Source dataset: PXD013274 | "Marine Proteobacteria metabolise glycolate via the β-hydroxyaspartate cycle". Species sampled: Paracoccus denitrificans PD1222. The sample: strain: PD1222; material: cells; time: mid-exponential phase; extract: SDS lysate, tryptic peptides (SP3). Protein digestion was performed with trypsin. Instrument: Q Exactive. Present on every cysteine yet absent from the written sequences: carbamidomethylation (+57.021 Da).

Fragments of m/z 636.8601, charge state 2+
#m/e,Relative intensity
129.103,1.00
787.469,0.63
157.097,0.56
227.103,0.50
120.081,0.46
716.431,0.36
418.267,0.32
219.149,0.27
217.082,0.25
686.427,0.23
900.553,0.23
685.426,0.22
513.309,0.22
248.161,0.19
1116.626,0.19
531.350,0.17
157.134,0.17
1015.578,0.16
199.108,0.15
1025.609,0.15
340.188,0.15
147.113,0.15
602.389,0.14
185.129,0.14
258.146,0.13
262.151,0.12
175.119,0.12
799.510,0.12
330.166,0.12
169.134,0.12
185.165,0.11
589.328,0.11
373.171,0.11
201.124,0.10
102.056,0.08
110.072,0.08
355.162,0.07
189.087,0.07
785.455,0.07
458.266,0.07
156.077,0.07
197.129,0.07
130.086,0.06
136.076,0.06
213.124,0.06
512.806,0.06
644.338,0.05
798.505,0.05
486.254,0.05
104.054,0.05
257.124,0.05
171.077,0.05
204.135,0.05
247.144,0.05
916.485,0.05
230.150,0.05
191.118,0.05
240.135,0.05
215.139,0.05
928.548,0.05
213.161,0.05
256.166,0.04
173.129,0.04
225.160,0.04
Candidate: GVTDLANALGLTK
Chance of being right: 99%
Not ruled out: none found
Modifications: none; Chemical formula: C55H97N15O19; Monoisotopic mass: 1271.7085 Da; Mass error: -2.3 ppm; Intensity explained: 58%; Protein match: Transcriptional regulator, IclR family (Pden_4604, A1BAX3); Residues: 23-35; Species: Paracoccus denitrificans; Precursor neutral mass: 1271.706 Da; Stretches of unproven order: G1-V2, G10-L11
Assignments: a2 129.103 | y1-NH3 130.086 | y1 147.113 | b2 157.097 | int(LA-CO) 157.134 | int(VT-CO) 173.129 | int(LA) 185.129 | int(TD-CO) 189.087 | int(LT-H2O) 197.129 | int(VT) 201.124 | int(LT) 215.139 | int(TD) 217.082 | a3 230.150 | b3-H2O 240.135 | y2 248.161 | int(ANA) 257.124 | b3 258.146 | int(TDL) 330.166 | b4-H2O 355.162 | b4 373.171 | y4 418.267 | b5 486.254 | y5 531.350 | y6 602.389 | y7 716.431 | y8 787.469 | y9 900.553 | y10 1015.578 | y11 1116.626